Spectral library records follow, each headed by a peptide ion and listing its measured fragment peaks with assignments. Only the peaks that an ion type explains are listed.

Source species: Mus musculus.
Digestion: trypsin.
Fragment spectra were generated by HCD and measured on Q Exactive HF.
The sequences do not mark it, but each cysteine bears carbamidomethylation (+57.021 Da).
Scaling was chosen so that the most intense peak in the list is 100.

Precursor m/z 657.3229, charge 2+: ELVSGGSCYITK
102.055 15 a1
129.102 68 y1-18
130.086 12 y1-17
136.075 15 Imm-Y
147.113 14 y1
159.113 8 int. VS-28
187.107 9 int. VS
215.139 98 a2
225.122 18 b2-18
243.133 74 b2
248.159 19 y2
324.191 7 b3-18
342.202 7 b3
361.244 10 y3
684.340 6 y5
771.371 9 y6
828.388 16 y7
885.412 42 y8
954.429 5 y9-18
972.443 100 y9
1071.508 30 y10
Certainty: 99%

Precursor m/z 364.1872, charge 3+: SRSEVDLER
84.045 36 Imm-E-18
86.097 100 Imm-L/I
88.040 12 Imm-D
102.055 25 Imm-E
158.092 11 y1-17
175.119 56 y1
244.139 9 b2
304.161 27 y2
331.172 8 b3
417.244 34 y3
432.219 15 a4
460.214 74 b4
532.273 52 y4
674.316 11 b6
Certainty: 99%

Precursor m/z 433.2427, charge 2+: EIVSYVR
72.081 97 Imm-V
84.045 5 Imm-E-18
86.097 31 Imm-L/I
102.055 6 a1
136.076 4 Imm-Y
158.092 3 y1-17
159.113 7 int. VS-28
169.097 3 int. VS-18
175.119 21 y1
187.108 9 int. VS
215.139 88 a2
223.107 3 int. SY-28
225.123 10 b2-18
243.133 13 b2
251.103 5 int. SY
257.161 7 y2-17
274.187 14 y2
312.180 4 y5^2
324.191 3 b3-18
332.160 2 int. VSY-18
350.172 3 int. VSY
420.221 3 y3-17
437.250 29 y3
507.261 2 y4-17
524.283 100 y4
623.351 44 y5
Certainty: 99%